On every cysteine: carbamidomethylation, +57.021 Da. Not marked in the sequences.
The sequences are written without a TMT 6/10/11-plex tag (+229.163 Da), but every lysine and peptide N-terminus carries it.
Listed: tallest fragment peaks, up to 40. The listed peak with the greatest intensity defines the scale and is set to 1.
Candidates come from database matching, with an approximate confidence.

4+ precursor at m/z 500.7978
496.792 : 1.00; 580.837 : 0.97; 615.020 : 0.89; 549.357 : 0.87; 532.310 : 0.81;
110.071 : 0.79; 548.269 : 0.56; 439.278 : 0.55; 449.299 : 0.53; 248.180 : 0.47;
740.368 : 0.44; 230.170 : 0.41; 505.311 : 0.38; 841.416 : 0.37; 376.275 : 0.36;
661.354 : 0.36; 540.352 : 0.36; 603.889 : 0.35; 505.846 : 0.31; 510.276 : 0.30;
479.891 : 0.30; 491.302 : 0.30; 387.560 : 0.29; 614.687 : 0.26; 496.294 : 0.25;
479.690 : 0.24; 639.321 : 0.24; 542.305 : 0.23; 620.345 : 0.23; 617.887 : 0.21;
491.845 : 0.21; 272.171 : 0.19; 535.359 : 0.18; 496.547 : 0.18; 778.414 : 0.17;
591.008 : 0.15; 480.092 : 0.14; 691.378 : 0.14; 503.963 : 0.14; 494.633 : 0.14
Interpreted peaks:
y(1) +K 376.275
y(2) +D 491.302
y(3) +E 620.345
y(4) +A 691.378
y(5) +S 778.414
b(10)+++ 503.963
b(11)+++ +D 542.305
b(5)-NH3++ 505.311
parent-H2O++++ 496.294
parent-NH3++++ 496.547
tag ion 230.170
Candidates: {"ADRPKPVSAEDK": 0.90}
Modifications: only the fixed ones
Precursor error: -2.5 ppm
Cleavages seen: 5 of 11
Observed mass: 1999.162 Da
Order not fixed by the main ion series: A1-V7

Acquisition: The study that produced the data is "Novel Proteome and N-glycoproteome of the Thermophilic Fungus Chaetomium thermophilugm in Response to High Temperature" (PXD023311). Material from Thermochaetoides thermophila was analysed. Digestion enzyme: trypsin. Peptides were fragmented with HCD and the spectra were recorded on Q Exactive Plus.